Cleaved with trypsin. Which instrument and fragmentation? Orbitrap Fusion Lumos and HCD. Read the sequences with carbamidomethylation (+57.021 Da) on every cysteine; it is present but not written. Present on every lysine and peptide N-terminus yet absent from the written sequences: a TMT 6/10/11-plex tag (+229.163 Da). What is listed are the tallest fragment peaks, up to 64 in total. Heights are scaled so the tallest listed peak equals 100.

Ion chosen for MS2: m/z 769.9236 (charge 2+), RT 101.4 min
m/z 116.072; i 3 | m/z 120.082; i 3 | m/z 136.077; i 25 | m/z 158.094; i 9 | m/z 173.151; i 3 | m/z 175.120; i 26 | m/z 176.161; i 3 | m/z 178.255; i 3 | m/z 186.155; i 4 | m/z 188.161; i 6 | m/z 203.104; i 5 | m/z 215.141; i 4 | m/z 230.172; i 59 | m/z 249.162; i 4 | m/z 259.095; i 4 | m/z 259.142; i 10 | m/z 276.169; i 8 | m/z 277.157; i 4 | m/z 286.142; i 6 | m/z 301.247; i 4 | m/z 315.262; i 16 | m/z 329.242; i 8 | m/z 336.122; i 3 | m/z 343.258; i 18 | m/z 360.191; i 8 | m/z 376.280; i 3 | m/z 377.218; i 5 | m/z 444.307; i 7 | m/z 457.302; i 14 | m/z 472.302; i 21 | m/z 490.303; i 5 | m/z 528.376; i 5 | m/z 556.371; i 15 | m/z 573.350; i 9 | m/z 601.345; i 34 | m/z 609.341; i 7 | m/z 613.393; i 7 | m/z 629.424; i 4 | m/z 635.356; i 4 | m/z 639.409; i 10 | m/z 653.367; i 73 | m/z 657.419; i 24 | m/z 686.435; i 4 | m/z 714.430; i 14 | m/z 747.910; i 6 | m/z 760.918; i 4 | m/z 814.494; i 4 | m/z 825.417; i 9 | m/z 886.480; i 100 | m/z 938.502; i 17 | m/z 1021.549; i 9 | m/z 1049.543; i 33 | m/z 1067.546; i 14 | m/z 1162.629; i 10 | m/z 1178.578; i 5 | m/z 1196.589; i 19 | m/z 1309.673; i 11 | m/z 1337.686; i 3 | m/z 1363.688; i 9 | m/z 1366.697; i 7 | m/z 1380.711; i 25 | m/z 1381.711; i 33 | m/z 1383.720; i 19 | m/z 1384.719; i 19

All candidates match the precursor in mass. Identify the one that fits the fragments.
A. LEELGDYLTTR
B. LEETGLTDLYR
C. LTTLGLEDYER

A

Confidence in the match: secure
Assignments: 136.08 immonium Y, 158.09 y1-NH3, 175.12 y1, 203.10 TT internal, 215.14 LT internal, 230.17 whole tag, 249.16 YL-CO internal, 259.10 EE internal, 259.14 y2-NH3, 276.17 y2, 277.16 YL internal, 286.14 LGD internal, 315.26 a1, 336.12 GDY internal, 343.26 b1, 360.19 y3-NH3, 377.22 y3, 444.31 a2, 472.30 b2, 490.30 y4, 573.35 a3, 601.35 b3, 635.36 y5-H2O, 653.37 y5, 686.44 a4, 714.43 b4, 760.92 prec-H2O++, 825.42 y7, 886.48 b6, 938.50 y8, 1021.55 a7, 1049.54 b7, 1067.55 y9, 1162.63 b8, 1178.58 y10-H2O, 1196.59 y10